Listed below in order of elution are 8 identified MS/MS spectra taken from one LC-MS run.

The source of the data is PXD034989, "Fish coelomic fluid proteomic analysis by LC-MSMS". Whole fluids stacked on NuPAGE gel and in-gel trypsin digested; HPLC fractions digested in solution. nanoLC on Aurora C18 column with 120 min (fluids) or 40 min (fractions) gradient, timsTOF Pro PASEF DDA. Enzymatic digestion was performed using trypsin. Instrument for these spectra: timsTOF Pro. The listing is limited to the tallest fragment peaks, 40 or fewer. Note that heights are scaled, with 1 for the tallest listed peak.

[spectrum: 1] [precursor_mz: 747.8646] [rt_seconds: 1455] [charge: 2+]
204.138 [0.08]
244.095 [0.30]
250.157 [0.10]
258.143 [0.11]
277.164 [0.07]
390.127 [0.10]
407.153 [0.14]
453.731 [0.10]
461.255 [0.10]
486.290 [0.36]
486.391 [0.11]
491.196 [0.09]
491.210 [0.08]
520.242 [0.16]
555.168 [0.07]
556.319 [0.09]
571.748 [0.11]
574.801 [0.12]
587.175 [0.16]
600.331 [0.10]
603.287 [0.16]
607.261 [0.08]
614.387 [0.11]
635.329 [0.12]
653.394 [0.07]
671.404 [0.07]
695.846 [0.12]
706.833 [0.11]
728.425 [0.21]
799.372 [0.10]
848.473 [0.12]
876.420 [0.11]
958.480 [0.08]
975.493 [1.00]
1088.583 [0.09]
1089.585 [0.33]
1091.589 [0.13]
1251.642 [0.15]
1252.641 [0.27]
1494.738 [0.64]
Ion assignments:
486.290  y_4
614.387  y_5 +K
671.404  y_6 +G
728.425  y_7 +G
975.493  y_9 +SC(+57.02)
1088.583  y_10 +I
1251.642  y_11 +Y
244.095  b_2 +DQ
407.153  b_3 +Y
520.242  b_4 +I
607.261  b_5 +S
258.143  y_2-H2O
653.394  y_6-H2O
958.480  y_9-NH3
390.127  b_3-NH3
Best hit: DQYISC(+57.02)GGKPLEK
Assignment confidence: 0.99
Modifications: carbamidomethylation on C6

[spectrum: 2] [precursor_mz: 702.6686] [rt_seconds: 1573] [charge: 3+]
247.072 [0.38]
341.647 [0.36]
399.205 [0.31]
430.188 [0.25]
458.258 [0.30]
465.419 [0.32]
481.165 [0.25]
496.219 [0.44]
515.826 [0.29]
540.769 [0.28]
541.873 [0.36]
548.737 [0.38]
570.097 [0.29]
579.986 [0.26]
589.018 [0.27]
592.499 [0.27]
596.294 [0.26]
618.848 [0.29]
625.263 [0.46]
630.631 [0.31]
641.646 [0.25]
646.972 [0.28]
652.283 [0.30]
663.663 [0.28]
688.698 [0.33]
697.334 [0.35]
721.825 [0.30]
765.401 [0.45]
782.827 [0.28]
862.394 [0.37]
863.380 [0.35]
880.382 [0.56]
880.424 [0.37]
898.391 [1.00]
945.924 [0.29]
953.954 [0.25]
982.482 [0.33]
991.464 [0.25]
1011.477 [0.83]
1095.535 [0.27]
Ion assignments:
765.401  y_7
880.424  y_8 +D
1095.535  y_10 +NT
496.219  b_5
625.263  b_6 +E
898.391  b_9 +TTA
1011.477  b_10 +I
721.825  b_14++
880.382  b_17++ +TDT
596.294  y_11-NH3++
Best hit: EAGTHETTAINTDTTDTVTK
Assignment confidence: 0.90
Modifications: none

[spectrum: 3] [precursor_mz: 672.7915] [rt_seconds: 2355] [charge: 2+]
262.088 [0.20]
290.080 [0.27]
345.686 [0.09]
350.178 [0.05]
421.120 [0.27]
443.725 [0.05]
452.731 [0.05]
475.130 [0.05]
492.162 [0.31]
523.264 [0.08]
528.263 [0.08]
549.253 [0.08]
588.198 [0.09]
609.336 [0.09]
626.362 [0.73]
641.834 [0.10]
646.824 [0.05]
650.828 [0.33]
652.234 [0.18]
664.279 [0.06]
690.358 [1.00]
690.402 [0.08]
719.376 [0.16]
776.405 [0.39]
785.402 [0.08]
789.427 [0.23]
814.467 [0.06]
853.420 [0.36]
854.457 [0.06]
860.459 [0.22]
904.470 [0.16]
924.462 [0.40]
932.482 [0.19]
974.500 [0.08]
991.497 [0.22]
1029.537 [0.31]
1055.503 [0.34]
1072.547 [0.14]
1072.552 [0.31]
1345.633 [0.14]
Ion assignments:
690.358  y_6
345.686  y_6++
853.420  y_7 +Y
924.462  y_8 +A
1055.503  y_9 +M
528.263  y_9++
290.080  b_2 +C(+57.02)E
421.120  b_3 +M
492.162  b_4 +A
626.362  y_6-CH4SO
789.427  y_7-CH4SO
860.459  y_8-CH4SO
262.088  a_2
664.279  precursor-NH3++
Best hit: C(+57.02)EMAYPGM(+15.99)LTR
Assignment confidence: 0.90
Modifications: carbamidomethylation on C1 and oxidation on M8

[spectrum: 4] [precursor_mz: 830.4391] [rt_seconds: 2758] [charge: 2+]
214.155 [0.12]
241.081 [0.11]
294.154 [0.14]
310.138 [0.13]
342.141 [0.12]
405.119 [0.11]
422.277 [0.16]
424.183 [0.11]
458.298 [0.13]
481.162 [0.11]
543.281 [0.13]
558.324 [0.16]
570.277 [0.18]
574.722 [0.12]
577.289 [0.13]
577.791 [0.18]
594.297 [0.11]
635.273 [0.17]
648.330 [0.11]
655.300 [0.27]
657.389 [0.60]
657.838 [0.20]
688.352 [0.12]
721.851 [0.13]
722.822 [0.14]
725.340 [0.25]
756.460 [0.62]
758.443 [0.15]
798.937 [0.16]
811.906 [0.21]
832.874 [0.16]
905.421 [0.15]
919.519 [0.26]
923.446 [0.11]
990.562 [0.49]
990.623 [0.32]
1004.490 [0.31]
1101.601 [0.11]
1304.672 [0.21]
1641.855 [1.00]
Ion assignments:
558.324  y_5
657.389  y_6 +V
756.460  y_7 +V
919.519  y_8 +Y
990.562  y_9 +A
1304.672  y_12 +EGQ
1101.601  y_10-NH3
214.155  a_2
Best hit: QLNEGQAYVVSVQPK
Assignment confidence: 0.90
Modifications: none

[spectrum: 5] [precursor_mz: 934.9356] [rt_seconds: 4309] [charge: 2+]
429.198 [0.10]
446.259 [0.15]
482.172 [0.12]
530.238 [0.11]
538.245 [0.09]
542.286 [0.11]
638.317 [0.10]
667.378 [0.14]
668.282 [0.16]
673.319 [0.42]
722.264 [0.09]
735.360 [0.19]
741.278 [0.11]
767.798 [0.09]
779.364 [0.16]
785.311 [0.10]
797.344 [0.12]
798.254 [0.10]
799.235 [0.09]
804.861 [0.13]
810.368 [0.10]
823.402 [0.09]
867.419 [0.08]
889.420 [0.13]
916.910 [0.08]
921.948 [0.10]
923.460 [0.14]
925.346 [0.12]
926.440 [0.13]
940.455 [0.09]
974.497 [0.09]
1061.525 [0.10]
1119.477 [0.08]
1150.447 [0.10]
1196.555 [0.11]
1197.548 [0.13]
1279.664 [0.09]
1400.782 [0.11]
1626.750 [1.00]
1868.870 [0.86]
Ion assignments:
538.245  y_4
1196.555  y_10
1626.750  y_14
429.198  b_4
542.286  b_5 +L
673.319  b_6 +M
1119.477  b_10
804.861  y_14-H2O++
926.440  precursor-NH3++
1868.870  precursor
1197.548  y_10 13C
Best hit: LEGELMNM(+15.99)QGLVEDFK
Assignment confidence: 0.90
Modifications: oxidation on M8

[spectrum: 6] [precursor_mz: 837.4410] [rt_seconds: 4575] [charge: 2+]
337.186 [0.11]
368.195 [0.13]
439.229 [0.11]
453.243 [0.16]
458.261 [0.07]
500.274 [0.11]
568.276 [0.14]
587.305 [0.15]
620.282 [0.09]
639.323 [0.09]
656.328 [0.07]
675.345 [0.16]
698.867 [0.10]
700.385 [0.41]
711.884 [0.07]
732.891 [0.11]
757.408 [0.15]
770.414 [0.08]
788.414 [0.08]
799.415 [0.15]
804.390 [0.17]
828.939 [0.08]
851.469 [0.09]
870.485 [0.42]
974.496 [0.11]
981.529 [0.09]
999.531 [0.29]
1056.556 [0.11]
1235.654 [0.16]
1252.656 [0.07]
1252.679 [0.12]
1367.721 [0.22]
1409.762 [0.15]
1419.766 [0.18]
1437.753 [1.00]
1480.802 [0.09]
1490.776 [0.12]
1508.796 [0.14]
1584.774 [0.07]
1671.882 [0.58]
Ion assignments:
675.345  y_9
804.390  y_10 +E
974.496  y_12 +GL
700.385  b_7
757.408  b_8 +G
870.485  b_9 +L
999.531  b_10 +E
1056.556  b_11 +G
981.529  b_10-H2O
828.939  precursor-NH3++
Best hit: LTGISEVGLEGAAGSGAGK
Assignment confidence: 0.90
Modifications: none

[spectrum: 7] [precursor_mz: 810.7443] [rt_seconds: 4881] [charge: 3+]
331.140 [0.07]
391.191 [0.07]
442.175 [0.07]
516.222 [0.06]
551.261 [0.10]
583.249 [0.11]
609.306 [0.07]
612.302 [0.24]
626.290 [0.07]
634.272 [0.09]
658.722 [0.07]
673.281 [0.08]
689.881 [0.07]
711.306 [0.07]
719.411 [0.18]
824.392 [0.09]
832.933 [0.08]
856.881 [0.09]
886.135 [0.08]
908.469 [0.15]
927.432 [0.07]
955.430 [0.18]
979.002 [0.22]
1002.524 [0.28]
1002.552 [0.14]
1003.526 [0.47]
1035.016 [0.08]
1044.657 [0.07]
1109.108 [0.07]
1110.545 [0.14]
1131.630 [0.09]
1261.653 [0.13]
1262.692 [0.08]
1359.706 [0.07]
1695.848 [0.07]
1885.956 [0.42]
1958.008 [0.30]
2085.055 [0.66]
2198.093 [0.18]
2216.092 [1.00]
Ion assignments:
719.411  y_7
1002.524  y_10 +PAD
1261.653  y_12 +MK
1885.956  y_17
979.002  y_18++ +A
2085.055  y_20 +GA
2216.092  y_21 +M
2198.093  y_21-H2O
Best hit: TLMGAAAYNYIMKPADSGALIMK
Assignment confidence: 0.90
Modifications: none

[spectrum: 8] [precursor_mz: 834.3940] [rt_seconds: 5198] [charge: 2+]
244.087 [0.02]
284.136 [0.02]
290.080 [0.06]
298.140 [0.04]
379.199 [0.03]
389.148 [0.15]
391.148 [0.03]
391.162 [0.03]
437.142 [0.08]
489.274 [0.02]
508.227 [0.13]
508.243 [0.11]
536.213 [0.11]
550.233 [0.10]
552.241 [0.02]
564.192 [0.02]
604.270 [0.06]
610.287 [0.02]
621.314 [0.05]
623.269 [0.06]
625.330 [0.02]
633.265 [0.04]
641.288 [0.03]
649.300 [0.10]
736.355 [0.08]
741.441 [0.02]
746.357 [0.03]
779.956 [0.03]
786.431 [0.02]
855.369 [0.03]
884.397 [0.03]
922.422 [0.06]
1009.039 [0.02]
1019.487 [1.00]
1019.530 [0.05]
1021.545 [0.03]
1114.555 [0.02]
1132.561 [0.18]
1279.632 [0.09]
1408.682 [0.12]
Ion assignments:
379.199  y_3 +TMK
508.243  y_4 +E
623.269  y_5 +D
736.355  y_6 +I
922.422  y_7 +W
1019.487  y_8 +P
1132.561  y_9 +L
1279.632  y_10 +F
1408.682  y_11 +E
389.148  b_3 +VC(+57.02)E
536.213  b_4 +F
649.300  b_5 +L
746.357  b_6 +P
1114.555  y_9-H2O
290.080  int(C(+57.02)E)
550.233  int(C(+57.02)EFL)
641.288  int(PWIDE)
Best hit: VC(+57.02)EFLPWIDETMK
Assignment confidence: 0.99
Modifications: carbamidomethylation on C2